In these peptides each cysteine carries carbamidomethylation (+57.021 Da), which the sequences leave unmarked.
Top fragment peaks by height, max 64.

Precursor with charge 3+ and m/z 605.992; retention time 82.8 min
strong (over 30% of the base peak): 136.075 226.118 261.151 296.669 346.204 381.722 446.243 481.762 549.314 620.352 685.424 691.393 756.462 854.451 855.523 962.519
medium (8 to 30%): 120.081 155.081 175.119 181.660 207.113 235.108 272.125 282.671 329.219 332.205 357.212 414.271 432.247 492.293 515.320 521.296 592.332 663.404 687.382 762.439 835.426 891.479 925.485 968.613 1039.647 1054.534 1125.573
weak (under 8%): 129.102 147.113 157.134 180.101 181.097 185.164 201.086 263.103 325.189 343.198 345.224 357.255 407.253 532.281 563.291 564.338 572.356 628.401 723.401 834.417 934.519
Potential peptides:
1. RLHNAVAEAYAAGFLGR, 0.99
Modified residues: none
Calculated monoisotopic mass: 1814.9540 Da
Cleavages seen: 13 of 16
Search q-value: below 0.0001
Species: Mycobacterium tuberculosis
Precursor neutral mass: 1814.954 Da
Residues the ladder does not order: R1-H3, L15-G16
Peak assignments:
691.393	b6
446.243	b8 2+
296.669	b5 2+
620.352	y6
481.762	b9 2+
549.314	y5
854.451	y8
261.151	b4 2+
962.519	b9
136.075	imm Y
381.722	b7 2+
346.204	b6 2+
1125.573	b10
592.332	b5
925.485	y9
891.479	b8
762.439	b7
1054.534	y10
175.119	y1
120.081	imm F
663.404	a6
207.113	int. AY-CO
235.108	int. AY
272.125	int. AEA
492.293	y4
521.296	b4
201.086	int. AE
563.291	b10 2+
407.253	b3
345.224	y3
934.519	a9
564.338	a5
Probably mixed in: ATAIVAGITGPLK (2+), giving y1 147.113, b4 357.212, y4 414.271, y5 515.320, y6 628.401, y7 685.424, y8 756.462, y9 855.523, y10 968.613, y11 1039.647

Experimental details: organism=Mycobacterium tuberculosis H37Rv. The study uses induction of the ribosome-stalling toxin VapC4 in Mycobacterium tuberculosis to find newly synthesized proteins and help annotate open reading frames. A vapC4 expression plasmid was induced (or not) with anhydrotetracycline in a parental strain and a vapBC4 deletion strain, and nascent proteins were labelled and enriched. The proteins were cleaved with trypsin. Mass spectrometer used: Orbitrap Eclipse.